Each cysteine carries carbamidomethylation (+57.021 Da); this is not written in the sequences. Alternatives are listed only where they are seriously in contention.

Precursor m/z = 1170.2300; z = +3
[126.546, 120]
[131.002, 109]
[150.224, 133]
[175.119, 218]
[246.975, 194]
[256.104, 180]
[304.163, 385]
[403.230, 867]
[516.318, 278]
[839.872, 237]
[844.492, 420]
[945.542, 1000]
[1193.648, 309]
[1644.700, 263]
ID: AAYDVSSFSFFQRSSVQ(deam)EFMTFTSQLIVER (very weak); else AAYDVSSFSFFQ(deam)RSSVQEFMTFTSQLIVER (very weak)
Neutral mass: 3507.668 Da
Fragment ions for the first candidate: 175.12: y1, 304.16: y2, 403.23: y3, 516.32: y4, 844.49: y7, 945.54: y8, 1193.65: y10

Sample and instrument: Sample: Homo sapiens. Protein digestion was performed with trypsin. Fragmentation type: HCD.